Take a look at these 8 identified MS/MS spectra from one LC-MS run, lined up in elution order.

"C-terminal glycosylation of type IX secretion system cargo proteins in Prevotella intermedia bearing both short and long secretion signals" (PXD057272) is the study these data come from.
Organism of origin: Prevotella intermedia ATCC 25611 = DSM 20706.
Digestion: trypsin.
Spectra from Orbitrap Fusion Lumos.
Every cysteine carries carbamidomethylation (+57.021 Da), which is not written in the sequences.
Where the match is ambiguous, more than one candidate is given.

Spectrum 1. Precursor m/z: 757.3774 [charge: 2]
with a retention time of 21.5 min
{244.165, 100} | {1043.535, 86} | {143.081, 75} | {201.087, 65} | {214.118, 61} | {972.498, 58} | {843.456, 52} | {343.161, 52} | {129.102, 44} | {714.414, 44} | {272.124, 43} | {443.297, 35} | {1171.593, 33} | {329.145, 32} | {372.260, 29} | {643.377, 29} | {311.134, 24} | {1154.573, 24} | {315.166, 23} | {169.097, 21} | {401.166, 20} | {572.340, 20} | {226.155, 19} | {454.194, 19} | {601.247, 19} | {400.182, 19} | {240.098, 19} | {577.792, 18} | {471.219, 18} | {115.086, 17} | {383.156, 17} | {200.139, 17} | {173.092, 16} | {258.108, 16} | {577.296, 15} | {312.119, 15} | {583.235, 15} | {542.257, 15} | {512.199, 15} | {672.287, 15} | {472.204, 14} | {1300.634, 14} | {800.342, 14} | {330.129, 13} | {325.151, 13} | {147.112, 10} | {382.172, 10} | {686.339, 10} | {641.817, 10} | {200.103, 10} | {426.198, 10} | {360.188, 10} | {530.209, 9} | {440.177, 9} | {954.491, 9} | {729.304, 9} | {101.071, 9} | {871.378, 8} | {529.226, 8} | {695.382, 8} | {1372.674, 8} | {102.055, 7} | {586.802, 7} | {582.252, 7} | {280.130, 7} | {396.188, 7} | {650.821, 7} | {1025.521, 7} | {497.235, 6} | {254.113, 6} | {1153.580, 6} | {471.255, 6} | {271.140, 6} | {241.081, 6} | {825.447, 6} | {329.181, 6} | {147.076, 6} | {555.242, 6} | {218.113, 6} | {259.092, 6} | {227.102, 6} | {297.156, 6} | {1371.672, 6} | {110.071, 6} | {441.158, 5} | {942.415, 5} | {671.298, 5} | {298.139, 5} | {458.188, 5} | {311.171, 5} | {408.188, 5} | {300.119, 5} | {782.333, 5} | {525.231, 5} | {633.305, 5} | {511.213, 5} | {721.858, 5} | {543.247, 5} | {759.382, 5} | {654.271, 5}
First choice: AAAEQAEEAAEAKPK 99%
Peak identities:
y2 244.17
y10 1043.54
b2 143.08
AE internal 201.09
b3 214.12
y9 972.50
y8 843.46
b4 343.16
y1-H2O 129.10
y7 714.41
AAE internal 272.12
y4 443.30
y11 1171.59
AEQ internal 329.15
y3 372.26
y6 643.38
AEQ-H2O internal 311.13
y11-NH3 1154.57
a4 315.17
AEEA internal 401.17
y5 572.34
y2-H2O 226.16
b5-NH3 454.19
AAEQ internal 400.18
EQ-H2O internal 240.10
y11-NH3++ 577.79
b5 471.22
a2 115.09
AK internal 200.14
AE-CO internal 173.09
EQ internal 258.11
y11-H2O++ 577.30
AEE-H2O internal 312.12
b6 542.26
y12 1300.63
b8 800.34
AEE internal 330.13
b4-H2O 325.15
y1 147.11
y13++ 686.34
y12-H2O++ 641.82
QA internal 200.10
y9-H2O 954.49
imm Q 101.07
b9 871.38
y13 13C 1372.67
imm E 102.06
y12++ 650.82
y10-H2O 1025.52
AAE-H2O internal 254.11
y11-H2O 1153.58
EE-H2O internal 241.08
y8-H2O 825.45
EAK internal 329.18
EE internal 259.09
y13 1371.67
b10 942.42
b7 671.30
EQAE internal 458.19
EAK-H2O internal 311.17
b8-H2O 782.33
b6-NH3 525.23
y14++ 721.86
b7-NH3 654.27

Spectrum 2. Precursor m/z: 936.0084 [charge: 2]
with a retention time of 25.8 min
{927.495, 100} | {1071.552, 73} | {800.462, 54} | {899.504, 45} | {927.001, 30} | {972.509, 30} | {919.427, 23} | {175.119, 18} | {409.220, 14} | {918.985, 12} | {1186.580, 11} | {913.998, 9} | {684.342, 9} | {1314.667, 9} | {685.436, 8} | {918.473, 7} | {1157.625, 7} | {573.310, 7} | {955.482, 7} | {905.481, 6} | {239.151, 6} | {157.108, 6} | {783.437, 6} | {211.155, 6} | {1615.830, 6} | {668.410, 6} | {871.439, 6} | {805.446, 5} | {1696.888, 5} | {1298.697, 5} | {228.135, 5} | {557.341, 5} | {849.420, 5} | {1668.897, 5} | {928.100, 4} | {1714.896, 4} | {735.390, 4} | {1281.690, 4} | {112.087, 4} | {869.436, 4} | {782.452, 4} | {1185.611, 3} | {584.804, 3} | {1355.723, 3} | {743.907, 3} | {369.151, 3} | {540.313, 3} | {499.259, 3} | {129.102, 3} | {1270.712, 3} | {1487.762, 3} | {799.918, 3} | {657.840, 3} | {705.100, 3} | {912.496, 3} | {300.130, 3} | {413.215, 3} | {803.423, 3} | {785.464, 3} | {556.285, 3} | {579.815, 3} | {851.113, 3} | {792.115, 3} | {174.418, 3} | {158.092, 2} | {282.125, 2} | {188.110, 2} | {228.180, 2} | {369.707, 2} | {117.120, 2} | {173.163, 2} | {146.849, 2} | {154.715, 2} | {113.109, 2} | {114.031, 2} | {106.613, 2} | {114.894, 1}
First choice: RVTSIKDGDNVIGNQVR 99%
Peak identities:
p-NH3++ 927.50
y10 1071.55
b7 800.46
y8 899.50
p-H2O++ 927.00
b9 972.51
y1 175.12
y11 1186.58
y12 1314.67
b6 685.44
a11 1157.63
y5 573.31
b9-NH3 955.48
b2-NH3 239.15
y1-H2O 157.11
b7-NH3 783.44
y15 1615.83
b6-NH3 668.41
b16 1696.89
b12 1298.70
QV internal 228.14
b5 557.34
a16 1668.90
y16 1714.90
b14++ 735.39
b12-NH3 1281.69
imm R-NH3 112.09
b7-H2O 782.45
b11 1185.61
b11-NH3++ 584.80
b13 1355.72
b5-NH3 540.31
y4-NH3 499.26
a12 1270.71
y15-NH3++ 799.92
y12++ 657.84
GNQ internal 300.13
IGNQ internal 413.22
y7 785.46
y5-NH3 556.29
y1-NH3 158.09
a2 228.18

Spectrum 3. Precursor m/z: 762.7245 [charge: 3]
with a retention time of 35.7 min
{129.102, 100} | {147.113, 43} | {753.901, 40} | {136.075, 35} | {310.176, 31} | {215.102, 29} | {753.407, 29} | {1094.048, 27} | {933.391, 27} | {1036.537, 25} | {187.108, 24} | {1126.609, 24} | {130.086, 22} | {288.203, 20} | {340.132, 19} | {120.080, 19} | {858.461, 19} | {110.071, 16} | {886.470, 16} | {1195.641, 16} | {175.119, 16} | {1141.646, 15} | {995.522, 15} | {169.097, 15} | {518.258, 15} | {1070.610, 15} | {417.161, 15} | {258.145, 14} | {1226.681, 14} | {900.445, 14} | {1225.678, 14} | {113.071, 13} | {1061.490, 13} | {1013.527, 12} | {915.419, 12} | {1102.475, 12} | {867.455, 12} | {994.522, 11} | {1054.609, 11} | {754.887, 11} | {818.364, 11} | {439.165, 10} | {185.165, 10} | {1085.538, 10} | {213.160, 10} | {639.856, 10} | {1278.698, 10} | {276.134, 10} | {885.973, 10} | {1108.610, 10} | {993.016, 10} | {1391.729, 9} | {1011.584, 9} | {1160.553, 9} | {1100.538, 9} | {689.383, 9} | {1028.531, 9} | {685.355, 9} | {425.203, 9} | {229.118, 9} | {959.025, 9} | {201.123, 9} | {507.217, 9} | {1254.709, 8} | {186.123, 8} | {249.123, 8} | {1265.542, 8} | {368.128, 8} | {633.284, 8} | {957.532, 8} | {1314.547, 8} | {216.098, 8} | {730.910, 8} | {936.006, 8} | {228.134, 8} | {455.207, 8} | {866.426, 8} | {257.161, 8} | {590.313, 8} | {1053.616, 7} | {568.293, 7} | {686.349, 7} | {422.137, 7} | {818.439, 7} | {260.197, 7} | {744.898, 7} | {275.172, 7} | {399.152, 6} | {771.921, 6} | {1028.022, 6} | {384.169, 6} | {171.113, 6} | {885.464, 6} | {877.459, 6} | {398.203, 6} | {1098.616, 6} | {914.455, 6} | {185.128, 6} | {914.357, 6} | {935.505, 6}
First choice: VDSDVIDRIIVKDNADNEQK 99%
Peak identities:
y1-H2O 129.10
y1 147.11
b2 215.10
y19++ 1094.05
y8 933.39
y18++ 1036.54
a2 187.11
b10 1126.61
y1-NH3 130.09
y15++ 13C 886.47
b9-H2O 995.52
y4 518.26
b4 417.16
y2-NH3 258.15
b11 13C 1226.68
b8 900.45
b11 1225.68
y9 1061.49
b9 1013.53
y7 818.36
y19-NH3++ 1085.54
y15++ 885.97
y17++ 993.02
y10 1160.55
y18-NH3++ 13C 1028.53
y12-NH3++ 685.36
y5 633.28
y16++ 13C 936.01
y2-H2O 257.16
b15-H2O++ 818.44
y2 275.17
b4-H2O 399.15
y13++ 771.92
y18-NH3++ 1028.02
y15-NH3++ 877.46
a10 1098.62
y16++ 935.51

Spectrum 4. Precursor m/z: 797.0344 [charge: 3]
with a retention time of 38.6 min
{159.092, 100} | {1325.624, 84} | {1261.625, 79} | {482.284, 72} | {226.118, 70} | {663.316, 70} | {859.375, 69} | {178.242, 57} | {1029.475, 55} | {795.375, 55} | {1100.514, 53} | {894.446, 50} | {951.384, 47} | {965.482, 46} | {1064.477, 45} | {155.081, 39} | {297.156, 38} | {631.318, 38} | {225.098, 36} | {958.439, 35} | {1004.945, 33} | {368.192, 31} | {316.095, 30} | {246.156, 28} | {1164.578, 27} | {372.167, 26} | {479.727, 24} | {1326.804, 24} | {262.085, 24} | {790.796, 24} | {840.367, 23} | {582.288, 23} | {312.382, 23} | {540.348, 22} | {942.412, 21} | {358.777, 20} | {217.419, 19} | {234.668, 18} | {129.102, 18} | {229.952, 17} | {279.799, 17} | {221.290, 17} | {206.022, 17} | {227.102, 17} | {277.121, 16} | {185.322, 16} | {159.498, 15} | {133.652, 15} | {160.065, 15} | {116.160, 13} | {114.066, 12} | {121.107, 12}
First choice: LGEM(+15.99)GGFENLPGAAAVDM(+15.99)DHVAR 90%
Peak identities:
y13 1325.62
y13-CH4SO 1261.63
y4 482.28
PGA internal 226.12
y13++ 663.32
y7 859.38
y9 1029.48
y7-CH4SO 795.38
y10 1100.51
y8-CH4SO 894.45
b9 951.38
y9-CH4SO 965.48
b10 1064.48
PGAA internal 297.16
y13-CH4SO++ 631.32
y8 958.44
PGAAA internal 368.19
y2 246.16
y12-CH4SO 1164.58
y8++ 479.73
M(+15.99)GG internal 262.09

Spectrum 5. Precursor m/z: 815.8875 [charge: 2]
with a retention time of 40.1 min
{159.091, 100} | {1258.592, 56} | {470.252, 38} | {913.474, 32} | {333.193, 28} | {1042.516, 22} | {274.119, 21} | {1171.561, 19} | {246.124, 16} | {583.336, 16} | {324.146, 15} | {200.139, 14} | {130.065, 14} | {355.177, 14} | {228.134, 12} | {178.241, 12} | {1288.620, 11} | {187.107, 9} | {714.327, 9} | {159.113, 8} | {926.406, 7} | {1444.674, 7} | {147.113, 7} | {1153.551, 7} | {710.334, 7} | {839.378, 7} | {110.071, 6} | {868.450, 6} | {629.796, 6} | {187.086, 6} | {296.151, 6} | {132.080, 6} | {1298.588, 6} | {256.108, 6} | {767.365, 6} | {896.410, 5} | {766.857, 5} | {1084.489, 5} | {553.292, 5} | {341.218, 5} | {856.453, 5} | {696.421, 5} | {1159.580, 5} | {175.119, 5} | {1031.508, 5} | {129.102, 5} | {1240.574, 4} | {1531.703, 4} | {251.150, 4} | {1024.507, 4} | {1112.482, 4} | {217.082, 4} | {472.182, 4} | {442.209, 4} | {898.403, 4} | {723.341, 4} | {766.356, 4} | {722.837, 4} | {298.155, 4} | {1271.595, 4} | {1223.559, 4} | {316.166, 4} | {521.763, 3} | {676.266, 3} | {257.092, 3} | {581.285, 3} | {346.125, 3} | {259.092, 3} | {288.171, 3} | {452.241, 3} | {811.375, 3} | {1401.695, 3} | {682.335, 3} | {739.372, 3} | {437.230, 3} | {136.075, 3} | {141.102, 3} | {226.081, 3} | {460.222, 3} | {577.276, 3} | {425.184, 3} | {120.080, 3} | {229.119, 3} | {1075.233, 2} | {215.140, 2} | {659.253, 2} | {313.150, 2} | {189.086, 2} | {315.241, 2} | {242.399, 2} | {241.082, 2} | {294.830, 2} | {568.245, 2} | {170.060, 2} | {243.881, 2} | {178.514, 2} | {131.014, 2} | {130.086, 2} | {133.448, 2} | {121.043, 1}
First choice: VSWSEEGCILHWK 99%
Peak identities:
imm W 159.09
y10 1258.59
y3 470.25
y7 913.47
y2 333.19
y8 1042.52
SW internal 274.12
y9 1171.56
SW-CO internal 246.12
y4 583.34
HW internal 324.15
b3-H2O 355.18
b2 187.11
y11-NH3++ 714.33
a2 159.11
y11 1444.67
y1 147.11
y9-H2O 1153.55
imm H 110.07
y10++ 629.80
HW-CO internal 296.15
b11 1298.59
SW-H2O internal 256.11
y12++ 13C2 767.37
y12++ 13C 766.86
y6 856.45
y5 696.42
y1-H2O 129.10
y10-H2O 1240.57
y12 1531.70
LH internal 251.15
y8-H2O 1024.51
SE internal 217.08
b4-H2O 442.21
y11++ 13C 723.34
y12++ 766.36
y11++ 722.84
y2-NH3 316.17
y8++ 521.76
SEE internal 346.13
EE internal 259.09
y3-H2O 452.24
LHW internal 437.23
b4 460.22
y9-H2O++ 577.28
SE-CO internal 189.09
EE-H2O internal 241.08
y1-NH3 130.09

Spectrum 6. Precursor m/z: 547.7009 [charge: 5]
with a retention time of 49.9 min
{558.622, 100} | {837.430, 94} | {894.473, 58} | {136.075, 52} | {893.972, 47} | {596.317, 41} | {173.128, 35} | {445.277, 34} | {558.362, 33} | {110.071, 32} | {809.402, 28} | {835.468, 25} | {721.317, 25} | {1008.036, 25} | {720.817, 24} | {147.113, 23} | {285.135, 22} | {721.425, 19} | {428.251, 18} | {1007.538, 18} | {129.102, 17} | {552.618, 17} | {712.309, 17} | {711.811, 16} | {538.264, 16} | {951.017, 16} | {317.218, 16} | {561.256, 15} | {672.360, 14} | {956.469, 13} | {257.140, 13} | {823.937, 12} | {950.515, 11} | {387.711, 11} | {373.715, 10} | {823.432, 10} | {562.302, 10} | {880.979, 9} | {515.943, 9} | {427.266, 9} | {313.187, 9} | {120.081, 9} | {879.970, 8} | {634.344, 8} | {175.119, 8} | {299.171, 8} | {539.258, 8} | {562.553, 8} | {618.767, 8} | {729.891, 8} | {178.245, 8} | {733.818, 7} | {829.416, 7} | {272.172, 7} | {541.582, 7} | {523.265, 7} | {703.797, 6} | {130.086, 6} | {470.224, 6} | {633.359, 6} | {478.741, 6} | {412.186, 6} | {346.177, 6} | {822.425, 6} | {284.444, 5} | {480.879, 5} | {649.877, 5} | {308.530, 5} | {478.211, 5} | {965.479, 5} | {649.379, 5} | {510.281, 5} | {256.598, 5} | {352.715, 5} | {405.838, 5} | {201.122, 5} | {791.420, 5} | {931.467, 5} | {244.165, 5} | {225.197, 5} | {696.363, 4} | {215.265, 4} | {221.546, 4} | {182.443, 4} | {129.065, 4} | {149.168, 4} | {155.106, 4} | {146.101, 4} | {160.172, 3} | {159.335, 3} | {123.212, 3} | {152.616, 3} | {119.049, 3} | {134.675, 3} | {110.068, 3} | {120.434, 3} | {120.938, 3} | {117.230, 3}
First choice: RHPVFHAEDRLVSELLNYIQAVK 90%
Peak identities:
b14+++ 558.62
b14++ 837.43
b15++ 13C 894.47
imm Y 136.08
b15++ 893.97
b15+++ 596.32
y4 445.28
y5 558.36
imm H 110.07
y7 835.47
b17++ 13C 1008.04
y1 147.11
FH internal 285.14
y6 721.43
y4-NH3 428.25
b17++ 1007.54
y1-H2O 129.10
b16++ 13C 951.02
y3 317.22
FH-CO internal 257.14
b16++ 950.52
b6++ 387.71
y4-H2O 427.27
IQA internal 313.19
imm F 120.08
QAV internal 299.17
y1-NH3 130.09

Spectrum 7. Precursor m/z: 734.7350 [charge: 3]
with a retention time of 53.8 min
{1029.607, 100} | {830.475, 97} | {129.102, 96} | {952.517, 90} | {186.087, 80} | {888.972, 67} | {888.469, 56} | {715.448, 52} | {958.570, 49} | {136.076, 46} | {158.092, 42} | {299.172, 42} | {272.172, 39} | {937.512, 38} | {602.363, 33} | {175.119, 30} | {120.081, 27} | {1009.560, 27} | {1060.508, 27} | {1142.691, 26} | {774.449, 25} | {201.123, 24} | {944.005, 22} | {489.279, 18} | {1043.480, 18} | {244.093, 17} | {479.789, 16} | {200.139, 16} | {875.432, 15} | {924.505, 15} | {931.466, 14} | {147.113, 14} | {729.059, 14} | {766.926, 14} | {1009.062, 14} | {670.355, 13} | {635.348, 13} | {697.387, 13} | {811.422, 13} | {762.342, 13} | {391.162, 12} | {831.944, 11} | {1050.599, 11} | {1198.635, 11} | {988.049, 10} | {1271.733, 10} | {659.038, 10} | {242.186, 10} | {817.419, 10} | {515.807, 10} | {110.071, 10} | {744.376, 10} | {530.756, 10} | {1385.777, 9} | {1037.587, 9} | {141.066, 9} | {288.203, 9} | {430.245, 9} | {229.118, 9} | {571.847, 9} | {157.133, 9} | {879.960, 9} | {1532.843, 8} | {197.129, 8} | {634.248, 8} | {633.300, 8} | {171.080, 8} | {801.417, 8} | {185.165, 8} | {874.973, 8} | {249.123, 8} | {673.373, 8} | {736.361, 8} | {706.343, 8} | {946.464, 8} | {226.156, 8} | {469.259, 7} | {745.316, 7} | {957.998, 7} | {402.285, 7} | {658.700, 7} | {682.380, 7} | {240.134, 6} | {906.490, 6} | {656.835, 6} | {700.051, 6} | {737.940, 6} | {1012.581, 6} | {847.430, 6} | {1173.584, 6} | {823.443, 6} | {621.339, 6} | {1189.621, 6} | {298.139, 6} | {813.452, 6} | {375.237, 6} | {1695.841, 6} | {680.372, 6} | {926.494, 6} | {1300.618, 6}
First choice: NAIKNEFNEIAKDILNSLR 99%
Peak identities:
y9 1029.61
y7 830.48
y16++ 952.52
b2 186.09
y15++ 13C 888.97
y15++ 888.47
y6 715.45
y8 958.57
a2 158.09
b3 299.17
y5 602.36
y1 175.12
imm F 120.08
y17++ 13C 1009.56
b9 1060.51
y10 1142.69
SL internal 201.12
y16-NH3++ 944.01
y4 489.28
b9-NH3 1043.48
NE internal 244.09
y8++ 479.79
AK internal 200.14
b8 931.47
p-NH3+++ 729.06
y13++ 766.93
y17++ 1009.06
b6 670.36
y16+++ 635.35
NEF internal 391.16
y11 1271.73
IK internal 242.19
b7 817.42
b13++ 744.38
b9++ 530.76
y12 1385.78
y2 288.20
y10++ 571.85
y15-NH3++ 879.96
y13 1532.84
b17++ 958.00
y9-NH3 1012.58
b10 1173.58
y7-NH3 813.45
y3 375.24
Likely co-fragmented peptide: DIPKEVLDEILYGSLDKVR [z=3] - b2 229.12, y3 402.29, b6 682.38, y7 774.45, y8 937.51, y9 1050.60

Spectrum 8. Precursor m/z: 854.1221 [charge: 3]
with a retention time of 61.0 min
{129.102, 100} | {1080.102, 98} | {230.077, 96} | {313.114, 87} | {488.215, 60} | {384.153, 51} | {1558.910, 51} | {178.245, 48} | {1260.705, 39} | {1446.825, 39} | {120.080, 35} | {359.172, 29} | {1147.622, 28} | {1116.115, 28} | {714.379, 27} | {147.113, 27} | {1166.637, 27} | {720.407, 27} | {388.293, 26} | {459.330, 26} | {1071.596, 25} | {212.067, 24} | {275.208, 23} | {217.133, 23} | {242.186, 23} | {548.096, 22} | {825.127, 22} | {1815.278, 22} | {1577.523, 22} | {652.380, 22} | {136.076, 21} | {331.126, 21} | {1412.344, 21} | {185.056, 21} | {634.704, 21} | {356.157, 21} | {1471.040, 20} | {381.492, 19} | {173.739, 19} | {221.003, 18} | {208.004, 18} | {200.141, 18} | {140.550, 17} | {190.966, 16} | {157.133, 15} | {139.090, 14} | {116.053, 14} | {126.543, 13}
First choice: NDTAPFNEILGKLTSEIEEALKK 90%
Peak identities:
y1-H2O 129.10
y19++ 1080.10
b2 230.08
b3-H2O 313.11
PFNE internal 488.22
b4-H2O 384.15
y14 1558.91
y11 1260.71
imm F 120.08
PFN internal 359.17
y10 1147.62
PFNEIL internal 714.38
y1 147.11
y3 388.29
y4 459.33
y19-NH3++ 1071.60
b2-H2O 212.07
y2 275.21
KL internal 242.19
b3 331.13